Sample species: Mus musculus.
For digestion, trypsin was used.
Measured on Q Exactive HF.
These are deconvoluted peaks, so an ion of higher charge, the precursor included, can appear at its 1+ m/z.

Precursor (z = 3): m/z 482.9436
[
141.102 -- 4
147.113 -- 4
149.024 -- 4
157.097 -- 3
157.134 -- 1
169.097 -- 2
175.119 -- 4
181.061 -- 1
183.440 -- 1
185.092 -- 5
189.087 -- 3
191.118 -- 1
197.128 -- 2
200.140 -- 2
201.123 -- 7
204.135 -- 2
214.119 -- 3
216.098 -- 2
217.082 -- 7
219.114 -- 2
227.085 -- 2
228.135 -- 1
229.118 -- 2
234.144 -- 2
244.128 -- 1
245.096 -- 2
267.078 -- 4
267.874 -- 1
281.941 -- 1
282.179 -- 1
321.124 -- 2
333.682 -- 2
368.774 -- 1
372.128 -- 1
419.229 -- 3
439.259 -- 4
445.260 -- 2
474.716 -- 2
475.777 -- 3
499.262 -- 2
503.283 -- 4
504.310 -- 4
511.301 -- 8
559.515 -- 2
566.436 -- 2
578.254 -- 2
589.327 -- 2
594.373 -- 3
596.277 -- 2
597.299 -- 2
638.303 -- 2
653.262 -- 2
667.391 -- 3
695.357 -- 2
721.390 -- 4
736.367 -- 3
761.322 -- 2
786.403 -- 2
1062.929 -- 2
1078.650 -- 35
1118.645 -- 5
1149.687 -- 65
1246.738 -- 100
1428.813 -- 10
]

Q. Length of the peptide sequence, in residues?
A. 14 residues in total.

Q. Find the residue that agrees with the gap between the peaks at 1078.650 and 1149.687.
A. A difference of 71.037 is observed; it matches alanine (A), residue mass 71.037.

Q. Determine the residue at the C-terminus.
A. It is lysine (K).

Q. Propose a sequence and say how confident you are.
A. [Acetyl]-ASPAAASVRPPRPK
Assignment confidence: 99%

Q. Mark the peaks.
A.
1246.738: y12
1149.687: y11
1078.650: y10
185.092: internal-SP
147.113: y1
141.102: internal-PA-CO
504.310: y9^2
667.391: y13^2
594.373: y5
214.119: internal-AAA
157.097: internal-SP-CO
445.260: y13^3
169.097: internal-PA